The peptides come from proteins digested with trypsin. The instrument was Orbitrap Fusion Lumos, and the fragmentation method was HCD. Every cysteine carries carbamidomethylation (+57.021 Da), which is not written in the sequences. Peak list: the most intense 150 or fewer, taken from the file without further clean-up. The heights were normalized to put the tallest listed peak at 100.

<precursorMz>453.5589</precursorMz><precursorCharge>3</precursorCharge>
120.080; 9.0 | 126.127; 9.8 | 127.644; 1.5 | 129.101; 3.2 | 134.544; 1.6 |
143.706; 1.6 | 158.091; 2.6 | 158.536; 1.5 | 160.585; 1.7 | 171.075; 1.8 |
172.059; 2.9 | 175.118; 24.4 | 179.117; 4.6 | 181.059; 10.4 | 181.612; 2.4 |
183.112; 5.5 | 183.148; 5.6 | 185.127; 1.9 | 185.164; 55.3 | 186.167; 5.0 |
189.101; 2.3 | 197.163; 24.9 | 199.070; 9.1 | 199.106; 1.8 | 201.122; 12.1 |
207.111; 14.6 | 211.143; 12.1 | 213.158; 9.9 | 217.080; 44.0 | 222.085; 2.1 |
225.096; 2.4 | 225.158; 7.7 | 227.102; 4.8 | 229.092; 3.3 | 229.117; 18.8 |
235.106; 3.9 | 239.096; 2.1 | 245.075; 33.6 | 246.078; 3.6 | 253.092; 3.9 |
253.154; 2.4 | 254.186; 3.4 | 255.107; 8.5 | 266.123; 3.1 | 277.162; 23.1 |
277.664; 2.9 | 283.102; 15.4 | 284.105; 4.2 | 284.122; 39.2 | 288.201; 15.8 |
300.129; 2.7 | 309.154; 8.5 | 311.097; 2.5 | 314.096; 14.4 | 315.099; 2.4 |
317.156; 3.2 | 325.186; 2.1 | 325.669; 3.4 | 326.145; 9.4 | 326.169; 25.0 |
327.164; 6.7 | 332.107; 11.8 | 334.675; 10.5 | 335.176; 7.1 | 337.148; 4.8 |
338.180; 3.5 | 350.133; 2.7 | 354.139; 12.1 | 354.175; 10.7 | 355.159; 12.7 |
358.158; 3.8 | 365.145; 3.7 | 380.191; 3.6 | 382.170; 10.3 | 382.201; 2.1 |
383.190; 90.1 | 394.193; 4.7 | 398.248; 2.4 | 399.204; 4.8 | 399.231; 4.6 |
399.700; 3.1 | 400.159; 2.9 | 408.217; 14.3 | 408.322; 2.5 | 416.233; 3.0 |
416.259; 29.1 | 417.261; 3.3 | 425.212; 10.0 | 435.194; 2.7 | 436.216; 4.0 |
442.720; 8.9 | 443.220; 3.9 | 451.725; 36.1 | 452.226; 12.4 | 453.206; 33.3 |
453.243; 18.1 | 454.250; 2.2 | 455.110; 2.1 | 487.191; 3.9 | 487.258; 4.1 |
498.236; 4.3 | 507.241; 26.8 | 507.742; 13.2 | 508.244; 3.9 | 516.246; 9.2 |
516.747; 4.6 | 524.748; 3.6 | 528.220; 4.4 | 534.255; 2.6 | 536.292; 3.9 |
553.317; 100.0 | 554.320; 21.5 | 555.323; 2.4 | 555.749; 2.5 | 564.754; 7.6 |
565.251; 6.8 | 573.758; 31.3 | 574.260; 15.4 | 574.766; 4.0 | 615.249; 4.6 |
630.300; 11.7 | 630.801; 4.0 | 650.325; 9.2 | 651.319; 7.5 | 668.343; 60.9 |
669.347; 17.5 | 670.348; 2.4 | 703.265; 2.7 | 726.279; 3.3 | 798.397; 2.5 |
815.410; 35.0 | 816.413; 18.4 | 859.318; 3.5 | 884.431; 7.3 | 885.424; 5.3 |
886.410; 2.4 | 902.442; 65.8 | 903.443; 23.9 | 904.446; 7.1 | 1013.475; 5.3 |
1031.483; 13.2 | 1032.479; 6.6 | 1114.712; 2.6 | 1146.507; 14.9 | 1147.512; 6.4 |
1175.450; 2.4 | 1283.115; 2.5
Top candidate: VLDESFDHQLR, probability 0.99
Modified residues: none; Elemental formula: C59H91N17O20; Theoretical neutral mass: 1357.6626 Da; Mass error: -5.7 ppm; Bond coverage: 10 of 10; Neutral mass: 1357.655 Da
Peak assignments: y4 553.32, y7 902.44, y5 668.34, a2 185.16, int ES 217.08, y7^2 451.73, y6 815.41, int DE 245.08, y9^2 573.76, y3 416.26, y8-H2O^2 507.24, y1 175.12, y7 13C 903.44, y4^2 277.16, y4 13C 554.32, int LD 229.12, y6 13C 816.41, y5 13C 669.35, y2 288.20, y9^2 13C 574.26, y9 1146.51, int SF-CO 207.11, int DES-H2O 314.10, y8-H2O^2 13C 507.74, y8 1031.48, y7^2 13C 452.23, int LD-CO 201.12, int DES 332.11, y10^2 630.30, y5^2 334.68, b2 213.16, y8^2 516.25, int ES-H2O 199.07, F immonium 120.08, y7-H2O^2 442.72, y9-H2O^2 564.75, y5-NH3 651.32, y7-H2O 884.43, y5^2 13C 335.18, y7 13C2 904.45, y9-H2O^2 13C 565.25, y8 13C 1032.48, y9 13C 1147.51, y8-H2O 1013.48, a2 13C 186.17, y6-H2O^2 399.20, y8^2 13C 516.75, y3-NH3 399.23, int FDHQ 528.22, y9^2 13C2 574.77, y10^2 13C 630.80, y8-H2O^2 13C2 508.24, int SFDH 487.19, int DH 253.09, y7-H2O^2 13C 443.22, y4-NH3 536.29, int SF 235.11, int LDE 358.16, int DE 13C 246.08, y5-H2O^2 325.67, y3 13C 417.26, y6-NH3^2 399.70, int HQ 266.12, y4^2 13C 277.66, int FDH 400.16, int SFD 350.13, y1-NH3 158.09, int DH-CO 225.10, int DES-H2O 13C 315.10, y4 13C2 555.32, y5 13C2 670.35, y3-H2O 398.25